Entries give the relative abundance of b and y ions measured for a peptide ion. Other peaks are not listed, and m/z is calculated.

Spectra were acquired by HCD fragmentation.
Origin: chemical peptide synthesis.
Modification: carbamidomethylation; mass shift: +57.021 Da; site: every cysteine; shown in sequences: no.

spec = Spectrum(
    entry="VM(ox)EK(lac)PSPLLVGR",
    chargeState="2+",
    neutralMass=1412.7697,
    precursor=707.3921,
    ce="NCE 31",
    msms=[(175.119,8.44,"y1"),(232.140,13.72,"y2"),(247.111,30.25,"b2"),(327.719,0.17,"y6++"),(331.209,8.00,"y3"),(371.235,0.39,"y7++"),(376.154,17.63,"b3"),(419.761,0.29,"y8++"),(444.293,3.52,"y4"),(519.819,1.83,"y9++"),(576.270,9.83,"b4"),(584.340,1.42,"y10++"),(620.336,1.17,"b11++"),(654.430,8.62,"y6"),(657.858,0.33,"y11++"),(673.323,0.13,"b5"),(741.462,3.79,"y7"),(760.355,0.81,"b6"),(838.515,100.00,"y8"),(1038.631,9.16,"y9"),(1083.575,0.43,"b9"),(1167.673,16.37,"y10"),(1182.644,0.28,"b10")]
)

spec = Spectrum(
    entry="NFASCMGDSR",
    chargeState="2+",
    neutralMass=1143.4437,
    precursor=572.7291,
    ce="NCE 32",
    msms=[(175.119,28.81,"y1"),(262.119,59.28,"b2"),(262.151,98.10,"y2"),(333.156,39.01,"b3"),(363.139,4.03,"y6++"),(377.178,6.20,"y3"),(406.655,1.44,"y7++"),(420.188,5.78,"b4"),(434.199,16.31,"y4"),(442.173,1.27,"y8++"),(515.708,3.06,"y9++"),(565.240,25.44,"y5"),(711.259,1.11,"b6"),(725.271,32.52,"y6"),(812.303,88.38,"y7"),(883.340,100.00,"y8"),(1030.408,1.68,"y9")]
)

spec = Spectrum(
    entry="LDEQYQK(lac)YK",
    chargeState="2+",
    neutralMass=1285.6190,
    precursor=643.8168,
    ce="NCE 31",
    msms=[(147.113,67.04,"y1"),(229.118,100.00,"b2"),(310.176,61.38,"y2"),(358.161,21.07,"b3"),(401.211,6.30,"y5++"),(465.240,6.17,"y6++"),(486.219,14.26,"b4"),(510.292,71.68,"y3"),(529.761,1.59,"y7++"),(638.351,39.62,"y4"),(649.283,9.87,"b5"),(777.341,0.87,"b6"),(801.414,91.70,"y5"),(929.473,38.38,"y6"),(977.457,3.02,"b7"),(1058.515,41.53,"y7"),(1140.521,0.99,"b8"),(1173.542,55.91,"y8")]
)

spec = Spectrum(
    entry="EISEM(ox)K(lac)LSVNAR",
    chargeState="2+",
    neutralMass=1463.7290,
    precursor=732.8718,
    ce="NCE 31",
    msms=[(175.119,34.25,"y1"),(243.134,20.50,"b2"),(246.156,14.31,"y2"),(330.166,5.06,"b3"),(360.199,34.77,"y3"),(430.253,2.24,"y7++"),(459.267,24.41,"y4"),(503.771,9.62,"y8++"),(546.299,100.00,"y5"),(568.292,2.12,"y9++"),(611.808,5.95,"y10++"),(659.383,79.00,"y6"),(668.350,4.15,"y11++"),(806.360,1.45,"b6"),(859.500,33.13,"y7"),(919.444,3.41,"b7"),(1006.535,26.59,"y8"),(1135.578,4.51,"y9"),(1219.588,2.07,"b10"),(1222.610,19.73,"y10"),(1335.694,1.75,"y11")]
)

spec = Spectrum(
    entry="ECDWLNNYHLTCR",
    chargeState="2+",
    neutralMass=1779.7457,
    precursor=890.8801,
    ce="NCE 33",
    msms=[(175.119,40.82,"y1"),(290.081,16.96,"b2"),(335.150,20.72,"y2"),(405.107,39.60,"b3"),(425.205,3.73,"y6++"),(436.197,61.96,"y3"),(482.227,4.17,"y7++"),(539.248,6.82,"y8++"),(549.281,52.00,"y4"),(591.187,9.71,"b4"),(595.790,3.95,"y9++"),(686.340,72.61,"y5"),(688.830,11.16,"y10++"),(704.271,6.64,"b5"),(849.404,37.82,"y6"),(963.447,42.14,"y7"),(1077.489,100.00,"y8"),(1190.573,61.62,"y9"),(1376.653,17.92,"y10"),(1491.680,13.51,"y11")]
)

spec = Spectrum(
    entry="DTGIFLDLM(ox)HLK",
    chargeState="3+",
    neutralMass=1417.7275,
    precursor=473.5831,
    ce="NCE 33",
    msms=[(147.113,22.31,"y1"),(217.082,32.98,"b2"),(260.197,19.42,"y2"),(274.103,16.26,"b3"),(329.191,36.04,"y5++"),(386.705,9.02,"y6++"),(387.187,4.79,"b4"),(397.256,33.52,"y3"),(443.247,22.20,"y7++"),(516.781,17.59,"y8++"),(544.291,23.12,"y4"),(573.323,23.55,"y9++"),(657.375,33.28,"y5"),(772.402,100.00,"y6"),(885.486,53.96,"y7"),(1032.555,27.44,"y8")]
)

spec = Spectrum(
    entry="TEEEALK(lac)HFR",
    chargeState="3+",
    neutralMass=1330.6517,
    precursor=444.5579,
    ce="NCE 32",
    msms=[(175.119,100.00,"y1"),(231.098,23.66,"b2"),(322.187,9.50,"y2"),(360.140,2.08,"b3"),(386.727,4.51,"y5++"),(422.245,13.31,"y6++"),(459.246,23.51,"y3"),(486.767,7.52,"y7++"),(551.288,14.34,"y8++"),(579.277,1.86,"b9++"),(615.809,7.42,"y9++"),(772.446,6.54,"y5"),(843.484,6.25,"y6"),(972.526,3.31,"y7")]
)

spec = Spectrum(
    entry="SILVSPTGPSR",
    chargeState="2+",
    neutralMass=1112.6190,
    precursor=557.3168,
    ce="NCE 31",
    msms=[(175.119,21.40,"y1"),(201.123,99.12,"b2"),(307.666,11.65,"y6++"),(314.207,56.40,"b3"),(351.182,15.20,"y7++"),(413.276,4.52,"b4"),(416.225,12.72,"y4"),(517.273,7.89,"y5"),(614.326,55.27,"y6"),(701.358,100.00,"y7"),(755.430,0.53,"b8"),(800.426,48.68,"y8"),(913.510,33.08,"y9")]
)

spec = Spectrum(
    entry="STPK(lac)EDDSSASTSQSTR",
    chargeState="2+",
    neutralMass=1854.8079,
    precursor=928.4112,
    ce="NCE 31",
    msms=[(175.119,21.88,"y1"),(189.087,1.17,"b2"),(276.167,0.49,"y2"),(286.140,1.04,"b3"),(363.199,6.59,"y3"),(486.256,3.80,"b4"),(491.257,1.62,"y4"),(578.289,8.91,"y5"),(679.337,3.04,"y6"),(766.369,13.06,"y7"),(785.845,5.48,"y14++"),(834.371,100.00,"y15++"),(837.406,10.80,"y8"),(841.355,2.95,"b16++"),(884.895,2.29,"y16++"),(924.438,12.50,"y9"),(932.384,0.38,"b8"),(1011.470,21.23,"y10"),(1126.497,6.15,"y11"),(1241.524,25.22,"y12"),(1370.567,21.69,"y13"),(1570.683,6.59,"y14"),(1667.735,1.31,"y15"),(1681.703,0.42,"b16")]
)

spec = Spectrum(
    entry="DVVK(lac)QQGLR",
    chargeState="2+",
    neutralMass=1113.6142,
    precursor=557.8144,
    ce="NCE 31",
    msms=[(175.119,29.86,"y1"),(215.103,80.66,"b2"),(288.203,4.74,"y2"),(314.171,14.94,"b3"),(345.224,25.10,"y3"),(401.233,17.40,"y6++"),(450.767,29.30,"y7++"),(470.759,0.12,"b8++"),(473.283,36.43,"y4"),(514.287,7.93,"b4"),(601.342,98.97,"y5"),(642.346,2.25,"b5"),(801.458,100.00,"y6"),(900.526,84.33,"y7"),(940.510,0.96,"b8"),(999.595,0.30,"y8")]
)

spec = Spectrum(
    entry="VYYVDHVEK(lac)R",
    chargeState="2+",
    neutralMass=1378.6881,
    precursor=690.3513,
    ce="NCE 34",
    msms=[(175.119,31.71,"y1"),(263.139,90.23,"b2"),(370.706,25.76,"y5++"),(375.235,48.73,"y2"),(426.202,39.40,"b3"),(428.220,18.48,"y6++"),(477.754,23.06,"y7++"),(504.278,31.05,"y3"),(559.285,54.25,"y8++"),(603.346,38.40,"y4"),(640.817,35.28,"y9++"),(740.405,87.16,"y5"),(777.357,7.38,"b6"),(855.432,100.00,"y6"),(876.425,12.96,"b7"),(954.500,68.36,"y7"),(1117.564,83.30,"y8"),(1280.627,17.21,"y9")]
)

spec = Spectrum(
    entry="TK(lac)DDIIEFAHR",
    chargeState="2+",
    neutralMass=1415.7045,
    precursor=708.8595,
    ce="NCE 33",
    msms=[(175.119,25.05,"y1"),(302.171,27.95,"b2"),(312.178,9.95,"y2"),(330.167,1.23,"y5++"),(383.215,11.10,"y3"),(417.198,10.79,"b3"),(443.251,1.19,"y7++"),(530.283,20.39,"y4"),(532.225,19.91,"b4"),(645.309,3.70,"b5"),(658.336,4.12,"y10++"),(659.326,32.74,"y5"),(758.393,1.66,"b6"),(772.410,52.25,"y6"),(885.494,20.65,"y7"),(1000.521,27.56,"y8"),(1115.548,100.00,"y9"),(1315.664,1.27,"y10")]
)

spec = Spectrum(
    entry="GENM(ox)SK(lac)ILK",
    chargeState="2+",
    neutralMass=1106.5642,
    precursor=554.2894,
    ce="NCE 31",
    msms=[(147.113,100.00,"y1"),(187.071,50.05,"b2"),(260.197,31.25,"y2"),(301.114,12.03,"b3"),(373.281,16.60,"y3"),(404.236,8.64,"y6++"),(448.150,8.06,"b4"),(461.257,12.08,"y7++"),(481.237,1.48,"b8++"),(535.182,1.54,"b5"),(573.397,13.56,"y4"),(660.429,37.01,"y5"),(735.298,2.91,"b6"),(807.464,11.76,"y6"),(848.382,2.03,"b7"),(921.507,24.24,"y7"),(961.466,1.45,"b8"),(1050.550,1.23,"y8")]
)

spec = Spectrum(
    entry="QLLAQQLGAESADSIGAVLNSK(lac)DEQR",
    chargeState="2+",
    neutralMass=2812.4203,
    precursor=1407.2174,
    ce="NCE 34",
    msms=[(175.119,46.78,"y1"),(242.150,74.76,"b2"),(303.178,72.12,"y2"),(355.234,63.43,"b3"),(426.271,27.44,"b4"),(432.220,69.78,"y3"),(554.330,33.81,"b5"),(682.388,29.91,"b6"),(747.363,24.19,"y5"),(834.395,66.55,"y6"),(948.438,50.15,"y7"),(1061.522,79.49,"y8"),(1160.591,48.39,"y9"),(1288.649,100.00,"y11"),(1401.733,22.12,"y12"),(1488.765,58.01,"y13"),(1603.792,32.47,"y14")]
)